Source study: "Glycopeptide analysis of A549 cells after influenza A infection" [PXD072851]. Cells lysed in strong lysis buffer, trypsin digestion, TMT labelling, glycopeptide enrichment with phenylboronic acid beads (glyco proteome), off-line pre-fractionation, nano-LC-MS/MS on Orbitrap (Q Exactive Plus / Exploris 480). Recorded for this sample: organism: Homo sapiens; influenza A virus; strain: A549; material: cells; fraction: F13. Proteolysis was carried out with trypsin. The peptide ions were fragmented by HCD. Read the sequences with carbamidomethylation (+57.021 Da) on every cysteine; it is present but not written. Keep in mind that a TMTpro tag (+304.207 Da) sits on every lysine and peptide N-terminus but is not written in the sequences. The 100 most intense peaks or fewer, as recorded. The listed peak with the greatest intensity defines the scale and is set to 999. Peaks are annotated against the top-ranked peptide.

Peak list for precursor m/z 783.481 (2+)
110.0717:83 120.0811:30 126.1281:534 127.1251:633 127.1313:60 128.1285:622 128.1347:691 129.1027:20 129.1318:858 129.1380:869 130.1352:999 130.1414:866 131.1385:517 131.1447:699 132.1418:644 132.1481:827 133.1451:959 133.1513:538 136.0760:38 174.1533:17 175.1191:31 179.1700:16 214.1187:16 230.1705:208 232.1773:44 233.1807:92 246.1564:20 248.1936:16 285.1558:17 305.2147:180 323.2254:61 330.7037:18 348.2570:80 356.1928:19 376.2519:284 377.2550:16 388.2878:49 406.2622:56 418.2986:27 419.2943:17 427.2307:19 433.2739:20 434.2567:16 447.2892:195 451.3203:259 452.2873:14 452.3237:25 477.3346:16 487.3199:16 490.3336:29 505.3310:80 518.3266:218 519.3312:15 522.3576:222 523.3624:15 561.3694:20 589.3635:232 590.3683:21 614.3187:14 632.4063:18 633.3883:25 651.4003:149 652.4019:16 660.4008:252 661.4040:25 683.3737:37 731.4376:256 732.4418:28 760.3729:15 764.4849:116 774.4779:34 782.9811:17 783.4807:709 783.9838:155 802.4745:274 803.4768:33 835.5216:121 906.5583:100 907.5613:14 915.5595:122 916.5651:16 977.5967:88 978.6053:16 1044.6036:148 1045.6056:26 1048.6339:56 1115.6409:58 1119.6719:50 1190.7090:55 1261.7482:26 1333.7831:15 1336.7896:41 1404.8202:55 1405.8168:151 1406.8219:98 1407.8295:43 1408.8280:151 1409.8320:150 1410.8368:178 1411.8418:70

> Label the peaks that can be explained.
130.1352  reporter ion
133.1451  reporter ion
129.1380  reporter ion
130.1414  reporter ion
129.1318  reporter ion
132.1481  reporter ion
783.4807  precursor^2
131.1447  reporter ion
128.1347  reporter ion
132.1418  reporter ion
127.1251  reporter ion
128.1285  reporter ion
133.1513  reporter ion
126.1281  reporter ion
131.1385  reporter ion
376.2519  b1
802.4745  b7
451.3203  y1
731.4376  b6
660.4008  b5
589.3635  b4
522.3576  y2
518.3266  b3
447.2892  b2
305.2147  intact tag
783.9838  precursor^2+i
651.4003  y3
1044.6036  b9
915.5595  b8
835.5216  y5
764.4849  y4
906.5583  y6
977.5967  y7
505.3310  y2-NH3
348.2570  a1
127.1313  reporter ion
1115.6409  b10
1048.6339  y8
1190.7090  y10
1119.6719  y9
774.4779  precursor-H2O^2
803.4768  b7+i
490.3336  a3
732.4418  b6+i
1045.6056  b9+i
661.4040  b5+i
633.3883  y3-H2O
452.3237  y1+i
590.3683  b4+i
561.3694  a4
632.4063  a5
285.1558  int AAAA
419.2943  a2
214.1187  int AAA
377.2550  b1+i
978.6053  y7+i
916.5651  b8+i
652.4019  y3+i
519.3312  b3+i
523.3624  y2+i
907.5613  y6+i

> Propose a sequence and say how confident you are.
AAAAAAALQ(deam)AK [confident]